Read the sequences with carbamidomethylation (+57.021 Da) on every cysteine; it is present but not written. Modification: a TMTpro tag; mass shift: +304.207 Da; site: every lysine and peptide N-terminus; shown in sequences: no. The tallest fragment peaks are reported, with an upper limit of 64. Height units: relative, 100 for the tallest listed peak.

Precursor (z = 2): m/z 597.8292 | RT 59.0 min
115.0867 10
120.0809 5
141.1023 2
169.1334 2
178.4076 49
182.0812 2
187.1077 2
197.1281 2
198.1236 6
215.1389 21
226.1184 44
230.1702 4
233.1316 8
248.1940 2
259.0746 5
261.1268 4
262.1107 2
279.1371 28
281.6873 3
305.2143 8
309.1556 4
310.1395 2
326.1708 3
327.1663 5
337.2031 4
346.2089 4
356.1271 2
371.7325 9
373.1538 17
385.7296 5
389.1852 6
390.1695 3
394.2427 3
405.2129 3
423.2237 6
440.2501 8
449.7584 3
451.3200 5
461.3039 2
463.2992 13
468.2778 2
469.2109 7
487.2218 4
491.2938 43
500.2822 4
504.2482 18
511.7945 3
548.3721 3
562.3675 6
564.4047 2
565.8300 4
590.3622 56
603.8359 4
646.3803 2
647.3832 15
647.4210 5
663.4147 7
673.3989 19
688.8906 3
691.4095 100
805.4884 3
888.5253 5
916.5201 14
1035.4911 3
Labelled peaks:
279.1371,y2
504.2482,y4
491.2938,b1
590.3622,b2
691.4095,b3
916.5201,b5
215.1389,y2-64
261.1268,y2-18
389.1852,y3-18
390.1695,y3-17
440.2501,y4-64
487.2218,y4-17
673.3989,b3-18
463.2992,a1
562.3675,a2
663.4147,a3
888.5253,a5
565.8300,precursor-64^2
198.1236,PQ-28 internal
226.1184,PQ internal
309.1556,TPQ-18 internal
327.1663,TPQ internal
373.1538,PQM(+15.99) internal
305.2143,cleaved tag
Rank 1: WVTPQM(+15.99)L, 90%
Modifications: oxidation on M6
Formula: C49[13C]7H88N10[15N]2O14S
Theoretical neutral mass: 1193.6439 Da
Explained intensity: 68%
Cleavages seen: 4 of 6
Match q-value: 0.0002
From protein: Rab5 GDP/GTP exchange factor (RABGEF1, Q9UJ41)
Position in protein: 247-253
Taxon: Homo sapiens
Measured neutral mass: 1193.644 Da
Cleavage: one end was not made by the enzyme
Residues the ladder does not order: P4-Q5, M6-L7

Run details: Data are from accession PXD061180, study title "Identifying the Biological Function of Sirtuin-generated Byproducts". The sample was prepared from Homo sapiens. Sample conditions: strain: HCT116; material: cell lysate; extract: soluble fraction after 48-58 °C heat gradient; multiplexed treatments: water control, O-acetyl-ADP-ribose, ADP-ribose, nicotinamide, NAD, AMP (1 mM each). Proteins were proteolysed with trypsin. For these measurements the instrument was Orbitrap Fusion Lumos and fragmentation was done by HCD.